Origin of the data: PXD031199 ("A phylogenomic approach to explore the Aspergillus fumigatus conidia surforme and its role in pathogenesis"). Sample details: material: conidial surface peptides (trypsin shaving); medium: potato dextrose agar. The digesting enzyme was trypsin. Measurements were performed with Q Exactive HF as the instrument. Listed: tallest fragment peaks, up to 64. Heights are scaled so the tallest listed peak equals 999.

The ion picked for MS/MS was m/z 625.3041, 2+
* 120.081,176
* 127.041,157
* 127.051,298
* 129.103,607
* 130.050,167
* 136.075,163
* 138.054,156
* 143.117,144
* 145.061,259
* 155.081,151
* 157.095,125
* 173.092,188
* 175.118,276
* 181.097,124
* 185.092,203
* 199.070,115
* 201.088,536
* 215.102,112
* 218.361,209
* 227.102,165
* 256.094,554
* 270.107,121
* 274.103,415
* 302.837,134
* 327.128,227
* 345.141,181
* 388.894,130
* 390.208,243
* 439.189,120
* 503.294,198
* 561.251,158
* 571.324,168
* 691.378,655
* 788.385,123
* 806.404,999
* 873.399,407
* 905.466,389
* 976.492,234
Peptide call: GSEAVDSTLGRAS
Match probability: 99%
Next best: none
Intensity explained: 57%
Neutral mass: 1248.594 Da
Specificity: one end was not made by the enzyme
Order taken from the database: G1-S2, S7-T8, G10-S13
Identified fragments: 127.051 (b(2)-H2O), 145.061 (b(2)), 173.092 (internal-EA-CO), 201.088 (internal-EA), 215.102 (internal-VD), 256.094 (b(3)-H2O), 274.103 (b(3)), 327.128 (b(4)-H2O), 345.141 (b(4)), 390.208 (y(4)), 503.294 (y(5)), 691.378 (y(7)), 788.385 (y(8)-H2O), 806.404 (y(8)), 905.466 (y(9)), 976.492 (y(10))